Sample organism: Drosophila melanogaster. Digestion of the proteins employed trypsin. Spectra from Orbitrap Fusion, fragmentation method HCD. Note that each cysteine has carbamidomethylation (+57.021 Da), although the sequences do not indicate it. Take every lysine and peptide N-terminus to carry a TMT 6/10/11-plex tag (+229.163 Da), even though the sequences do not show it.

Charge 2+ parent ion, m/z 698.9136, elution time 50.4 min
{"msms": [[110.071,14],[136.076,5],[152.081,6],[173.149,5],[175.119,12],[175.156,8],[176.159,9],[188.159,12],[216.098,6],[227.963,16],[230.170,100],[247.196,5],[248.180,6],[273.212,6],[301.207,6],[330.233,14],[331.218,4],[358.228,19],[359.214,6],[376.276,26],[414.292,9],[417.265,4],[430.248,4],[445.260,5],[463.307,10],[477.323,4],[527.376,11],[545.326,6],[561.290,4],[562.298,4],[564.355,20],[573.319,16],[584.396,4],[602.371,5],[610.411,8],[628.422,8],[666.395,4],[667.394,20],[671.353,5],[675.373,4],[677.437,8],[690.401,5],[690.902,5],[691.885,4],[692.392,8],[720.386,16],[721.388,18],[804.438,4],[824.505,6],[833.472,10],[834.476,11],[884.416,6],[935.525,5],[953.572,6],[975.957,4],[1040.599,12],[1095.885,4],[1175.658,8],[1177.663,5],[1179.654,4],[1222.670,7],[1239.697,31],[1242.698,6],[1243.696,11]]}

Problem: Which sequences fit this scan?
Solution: QSQFITSK, confident

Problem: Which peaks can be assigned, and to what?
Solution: 376.276 y1+ | 463.307 y2+ | 564.355 y3+ | 677.437 y4+ | 824.505 y5+ | 358.228 b1+ | 445.260 b2+ | 573.319 b3+ | 720.386 b4+ | 833.472 b5+ | 330.233 a1+ | 417.265 a2+ | 545.326 a3+ | 692.392 a4+ | 690.401 precursor-NH3++ | 230.170 cleaved tag | 690.902 precursor-NH3++ 13C

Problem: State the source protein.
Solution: Ripped pocket, isoform B (rpk, A0A0B4K691), residues 511 to 518 (not unique: other genes encoding it, 1).

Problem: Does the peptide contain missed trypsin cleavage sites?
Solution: Zero missed sites.

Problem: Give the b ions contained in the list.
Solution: b1, b2, b3, b4 and b5.

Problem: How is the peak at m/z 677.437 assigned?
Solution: Assignment for m/z 677.437: y4+, i.e. the last 4 residues (ITSK), charge 1+.